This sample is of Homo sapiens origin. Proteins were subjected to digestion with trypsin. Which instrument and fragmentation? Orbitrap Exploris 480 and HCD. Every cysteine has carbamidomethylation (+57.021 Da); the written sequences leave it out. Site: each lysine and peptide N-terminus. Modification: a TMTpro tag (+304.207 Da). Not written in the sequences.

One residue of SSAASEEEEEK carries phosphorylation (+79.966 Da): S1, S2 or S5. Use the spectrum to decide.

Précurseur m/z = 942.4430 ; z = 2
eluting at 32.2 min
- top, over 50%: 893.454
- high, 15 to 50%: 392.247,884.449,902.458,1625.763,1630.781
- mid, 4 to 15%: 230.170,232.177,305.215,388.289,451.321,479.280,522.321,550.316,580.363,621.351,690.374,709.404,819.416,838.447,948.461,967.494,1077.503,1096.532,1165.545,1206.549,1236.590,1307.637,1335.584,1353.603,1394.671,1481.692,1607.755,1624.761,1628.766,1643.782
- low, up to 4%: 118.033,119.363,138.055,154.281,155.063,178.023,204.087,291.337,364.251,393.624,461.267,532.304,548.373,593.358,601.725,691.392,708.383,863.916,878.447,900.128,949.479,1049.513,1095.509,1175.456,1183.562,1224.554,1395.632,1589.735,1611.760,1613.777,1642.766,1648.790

Localization to S5 is in line with b2 at 479.280, b3 at 550.316 and b4 at 621.351; localization to S2 is not. S5 accounts for b1 at 392.247, b3 at 550.316 and b4 at 621.351, which S1 cannot do. SSAAS(ph)EEEEEK, modified at S5.

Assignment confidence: near certain
Annotation: cleaved tag = 305.215, a1 = 364.251, b1 = 392.247, y1 = 451.321, b2-H2O = 461.267, b2 = 479.280, a3 = 522.321, b3-H2O = 532.304, b3 = 550.316, y2 = 580.363, a4 = 593.358, b4 = 621.351, b5-H3PO4 = 690.374, y3-H2O = 691.392, y3 = 709.404, b6-H3PO4 = 819.416, y4 = 838.447, parent-H3PO4^2+ = 893.454, b7-H3PO4 = 948.461, y5-H2O = 949.479, y5 = 967.494, b8-H3PO4 = 1077.503, y6 = 1096.532, y7-H3PO4 = 1165.545, b9-H3PO4 = 1206.549, y8-H3PO4 = 1236.590, y9-H3PO4 = 1307.637, b10-H3PO4 = 1335.584, y10-H3PO4 = 1394.671